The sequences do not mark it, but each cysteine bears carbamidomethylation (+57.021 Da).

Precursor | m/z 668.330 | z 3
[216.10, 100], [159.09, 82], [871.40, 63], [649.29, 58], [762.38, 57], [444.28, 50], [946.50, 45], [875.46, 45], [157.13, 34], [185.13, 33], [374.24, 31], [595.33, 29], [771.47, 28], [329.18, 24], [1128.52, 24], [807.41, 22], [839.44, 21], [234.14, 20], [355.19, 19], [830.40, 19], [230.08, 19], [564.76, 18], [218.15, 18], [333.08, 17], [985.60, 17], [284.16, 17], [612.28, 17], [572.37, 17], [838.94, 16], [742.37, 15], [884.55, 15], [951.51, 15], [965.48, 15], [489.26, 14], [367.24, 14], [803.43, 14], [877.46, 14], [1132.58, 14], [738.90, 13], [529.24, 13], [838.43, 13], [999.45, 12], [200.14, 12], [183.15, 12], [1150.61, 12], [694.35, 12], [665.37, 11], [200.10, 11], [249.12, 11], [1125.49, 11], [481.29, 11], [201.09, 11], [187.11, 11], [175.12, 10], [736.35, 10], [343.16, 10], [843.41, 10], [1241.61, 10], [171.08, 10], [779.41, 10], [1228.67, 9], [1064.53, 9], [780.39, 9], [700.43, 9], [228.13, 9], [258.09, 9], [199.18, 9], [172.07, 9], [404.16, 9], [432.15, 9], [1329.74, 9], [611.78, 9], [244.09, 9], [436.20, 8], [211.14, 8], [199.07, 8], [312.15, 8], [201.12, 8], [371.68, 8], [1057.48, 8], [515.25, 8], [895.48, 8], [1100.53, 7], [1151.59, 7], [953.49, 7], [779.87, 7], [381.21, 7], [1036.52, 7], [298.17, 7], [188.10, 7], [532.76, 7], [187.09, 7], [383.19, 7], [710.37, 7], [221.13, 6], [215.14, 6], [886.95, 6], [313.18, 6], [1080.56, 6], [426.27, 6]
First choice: RPINNM(ox)EWALLCDGVAK (confidence 99%)
PTMs: oxidation on M6 | Formula: C86H139N25O26S2 | Theoretical neutral mass: 2001.9765 Da | Backbone bonds with an ion: 12 of 16 | Measured neutral mass: 2001.968 Da
Annotation: Imm-W (159.09) | b3-H2O++ (175.12) | y2-H2O (200.14) | y2-NH3 (201.12) | y2 (218.15) | int. GVA (228.13) | b5++ (298.17) | int. CDG (333.08) | int. DGVA (343.16) | b3 (367.24) | b6++ (371.68) | y4 (374.24) | int. CDGV (432.15) | b7++ (436.20) | b4 (481.29) | y5 (489.26) | b8++ (529.24) | b9++ (564.76) | b5 (595.33) | y6 (649.29) | b6 (742.37) | y7 (762.38) | a7 (843.41) | b7 (871.40) | y8 (875.46) | y9 (946.50) | b8 (1057.48) | a9 (1100.53) | b9 (1128.52) | y10 (1132.58) | b10 (1241.61)

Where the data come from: The protein sample was treated with trypsin for digestion. Mass spectrometer used: Q Exactive.